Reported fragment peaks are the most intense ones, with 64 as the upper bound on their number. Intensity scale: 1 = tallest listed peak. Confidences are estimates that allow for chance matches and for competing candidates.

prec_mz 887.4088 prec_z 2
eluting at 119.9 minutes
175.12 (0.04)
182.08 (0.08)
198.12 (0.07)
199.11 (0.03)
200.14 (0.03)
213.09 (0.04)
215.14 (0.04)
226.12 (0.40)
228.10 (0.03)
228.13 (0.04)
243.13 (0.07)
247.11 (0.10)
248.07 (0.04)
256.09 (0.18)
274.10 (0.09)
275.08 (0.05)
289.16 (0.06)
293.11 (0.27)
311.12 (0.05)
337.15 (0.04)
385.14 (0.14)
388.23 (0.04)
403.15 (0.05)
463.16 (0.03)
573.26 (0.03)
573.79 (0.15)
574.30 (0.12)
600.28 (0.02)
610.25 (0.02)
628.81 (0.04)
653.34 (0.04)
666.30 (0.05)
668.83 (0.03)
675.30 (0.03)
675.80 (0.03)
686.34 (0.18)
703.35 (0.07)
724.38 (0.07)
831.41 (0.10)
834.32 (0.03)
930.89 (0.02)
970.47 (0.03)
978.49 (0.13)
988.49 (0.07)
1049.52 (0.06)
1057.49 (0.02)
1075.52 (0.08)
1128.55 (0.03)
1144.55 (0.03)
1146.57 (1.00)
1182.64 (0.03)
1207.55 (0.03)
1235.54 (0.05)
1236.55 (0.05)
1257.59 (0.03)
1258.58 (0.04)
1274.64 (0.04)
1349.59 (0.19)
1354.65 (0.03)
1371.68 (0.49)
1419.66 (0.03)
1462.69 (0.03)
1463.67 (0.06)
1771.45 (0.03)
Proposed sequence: DGTEPQPAFQEWVNR
P(correct): 99%
Could also be: -
Modifications: none
Chemical formula: C78H112N22O26
Backbone bonds with an ion: 12 of 14
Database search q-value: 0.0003
Source protein: NADH-quinone oxidoreductase subunit I 2 (nuoI2, O67386)
Residues: 62-76
Specificity: one end was not made by the enzyme
Fragment matches:
y1	175.12
internal PQ-CO	198.12
internal PQ	226.12
b3-H2O	256.09
b3	274.10
y2	289.16
b4-H2O	385.14
y3	388.23
b4	403.15
internal PAFQE	573.26
y9²⁺	573.79
y4	574.30
b6-H2O	610.25
y10-H2O²⁺	628.81
y11²⁺	686.34
y5	703.35
y6	831.41
y7	978.49
y8	1049.52
y9-H2O	1128.55
y9	1146.57
y10-NH3	1257.59
y10-NH3 13C	1258.58
y10	1274.64
y11-NH3	1354.65
y11	1371.68

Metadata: The sample was sourced from Aquifex aeolicus. The sample: strain: VF5; material: cells; medium: SME mineral medium with thiosulfate under H2/CO2; time: late exponential phase; extract: total protein extract (5% SDS), S-Trap digestion. Cleaved with trypsin. Instrument: Q Exactive (fragmentation by HCD).